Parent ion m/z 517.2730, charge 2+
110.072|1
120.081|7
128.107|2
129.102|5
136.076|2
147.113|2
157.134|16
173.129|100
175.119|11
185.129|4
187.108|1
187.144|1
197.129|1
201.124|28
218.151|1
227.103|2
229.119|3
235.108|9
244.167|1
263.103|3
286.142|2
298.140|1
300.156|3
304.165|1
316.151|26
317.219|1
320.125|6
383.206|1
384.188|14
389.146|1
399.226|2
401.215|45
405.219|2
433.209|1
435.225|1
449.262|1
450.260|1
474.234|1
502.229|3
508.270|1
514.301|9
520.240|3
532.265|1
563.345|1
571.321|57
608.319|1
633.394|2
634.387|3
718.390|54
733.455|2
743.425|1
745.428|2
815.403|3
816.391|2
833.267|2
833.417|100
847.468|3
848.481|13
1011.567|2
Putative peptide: SLDFGIPER (tentative, 50%); else SIDFGIPER (tentative, 50%)
Peak labels for the first candidate:
  120.081 immonium F
  173.129 a2+
  175.119 y1+
  201.124 b2+
  227.103 internal PE
  229.119 internal LD
  235.108 internal DF-CO
  263.103 internal DF
  298.140 b3-H2O+
  304.165 y2+
  316.151 b3+
  320.125 internal DFG
  383.206 y3-H2O+
  384.188 y3-NH3+
  401.215 y3+
  433.209 internal LDFG
  502.229 b5-H2O+
  508.270 prec-H2O++
  514.301 y4+
  520.240 b5+
  571.321 y5+
  718.390 y6+
  815.403 y7-H2O+
  816.391 y7-NH3+
  833.417 y7+

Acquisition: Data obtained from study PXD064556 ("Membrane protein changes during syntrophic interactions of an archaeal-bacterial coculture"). The study's record names Nitratidesulfovibrio vulgaris str. Hildenborough and Methanococcus maripaludis S2. Experimental condition: treatment: monoculture; material: whole cells; medium: CCMA medium, anaerobic, 37 °C; time: stationary phase. The protein sample was treated with trypsin for digestion. Tandem mass spectra were obtained on Orbitrap Exploris 480 by means of HCD fragmentation.